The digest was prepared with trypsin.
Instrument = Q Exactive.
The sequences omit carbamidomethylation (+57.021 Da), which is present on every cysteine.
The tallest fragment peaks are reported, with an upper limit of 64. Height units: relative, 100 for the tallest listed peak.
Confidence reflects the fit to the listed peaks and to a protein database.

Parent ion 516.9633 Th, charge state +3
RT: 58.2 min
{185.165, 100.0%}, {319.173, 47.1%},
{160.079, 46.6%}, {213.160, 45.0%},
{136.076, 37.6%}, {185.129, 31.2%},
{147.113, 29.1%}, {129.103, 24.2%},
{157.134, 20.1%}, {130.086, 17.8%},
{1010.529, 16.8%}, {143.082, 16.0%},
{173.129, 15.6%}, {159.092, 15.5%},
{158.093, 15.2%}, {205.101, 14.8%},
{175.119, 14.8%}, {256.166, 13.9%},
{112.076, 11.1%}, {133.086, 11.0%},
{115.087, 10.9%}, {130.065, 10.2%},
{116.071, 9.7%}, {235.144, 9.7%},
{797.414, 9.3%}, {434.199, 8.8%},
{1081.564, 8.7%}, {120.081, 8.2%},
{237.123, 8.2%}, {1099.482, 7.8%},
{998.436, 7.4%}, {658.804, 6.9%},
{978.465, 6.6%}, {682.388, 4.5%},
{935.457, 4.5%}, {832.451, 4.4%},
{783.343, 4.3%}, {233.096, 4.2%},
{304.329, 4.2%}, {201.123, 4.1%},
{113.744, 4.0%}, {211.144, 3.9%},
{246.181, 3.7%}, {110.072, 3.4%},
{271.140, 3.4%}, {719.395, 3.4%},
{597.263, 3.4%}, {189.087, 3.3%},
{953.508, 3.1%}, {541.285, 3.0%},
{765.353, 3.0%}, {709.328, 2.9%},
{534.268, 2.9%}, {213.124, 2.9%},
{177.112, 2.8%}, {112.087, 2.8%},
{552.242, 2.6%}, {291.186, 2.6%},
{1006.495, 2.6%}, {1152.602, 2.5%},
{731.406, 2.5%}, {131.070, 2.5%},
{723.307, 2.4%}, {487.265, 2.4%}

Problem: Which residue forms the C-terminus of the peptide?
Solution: Lysine (K)

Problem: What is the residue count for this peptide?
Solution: It has 16 residues.

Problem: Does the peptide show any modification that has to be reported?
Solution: Nope.

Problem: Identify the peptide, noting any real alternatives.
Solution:
- IVLAAAGGVDHDALVK (almost certain)

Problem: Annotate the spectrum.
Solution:
- 185.17: a2
- 213.16: b2
- 147.11: y1
- 129.10: y1-H2O
- 130.09: y1-NH3
- 1010.53: y10
- 256.17: internal LAA
- 797.41: y7
- 1081.56: y11
- 682.39: y6
- 246.18: y2
- 110.07: Imm-H
- 271.14: internal AAAG
- 953.51: y9
- 541.29: y11++
- 1152.60: y12

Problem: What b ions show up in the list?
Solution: b2.

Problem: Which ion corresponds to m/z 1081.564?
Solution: Ion: y11. m/z: 1081.564. Corresponds to the last 11 residues (AGGVDHDALVK), charge 1+.

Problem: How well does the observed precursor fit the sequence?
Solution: The calculated m/z is 516.9630, so the error is +0.6 ppm.

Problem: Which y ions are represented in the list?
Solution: y1, y2, y6, y7, y9, y10, y11 and y12.